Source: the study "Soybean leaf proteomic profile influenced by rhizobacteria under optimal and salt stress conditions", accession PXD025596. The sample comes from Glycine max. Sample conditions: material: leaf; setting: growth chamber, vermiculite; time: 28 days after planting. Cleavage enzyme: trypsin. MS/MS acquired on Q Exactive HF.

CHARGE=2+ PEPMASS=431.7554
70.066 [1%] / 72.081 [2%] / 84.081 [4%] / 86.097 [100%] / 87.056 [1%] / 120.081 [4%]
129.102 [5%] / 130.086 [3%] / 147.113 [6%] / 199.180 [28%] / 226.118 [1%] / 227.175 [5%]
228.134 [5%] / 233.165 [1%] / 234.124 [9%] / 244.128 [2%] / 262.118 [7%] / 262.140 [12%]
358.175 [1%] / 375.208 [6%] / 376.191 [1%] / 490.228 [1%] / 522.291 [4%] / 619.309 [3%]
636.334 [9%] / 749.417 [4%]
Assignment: LLNFLDK
How sure: 98%
Other contenders: n/a
Mods: none
Theoretical neutral mass: 861.4960 Da
Bonds covered: 5 of 6
Protein: alpha-D-xyloside xylohydrolase (LOC100808526, I1J6K4)
Residues: 365-371
Species: Glycine max
Order not fixed by the main ion series: F4-L5
Assigned peaks:
  84.081 immonium K-NH3
  86.097 immonium L/I
  87.056 immonium N
  120.081 immonium F
  129.102 y1-H2O
  130.086 y1-NH3
  147.113 y1
  199.180 a2
  227.175 b2
  228.134 internal LN
  234.124 internal NF-CO
  244.128 y2-H2O
  262.118 internal NF
  262.140 y2
  375.208 y6++
  490.228 internal NFLD
  522.291 y4
  619.309 y5-NH3
  636.334 y5
  749.417 y6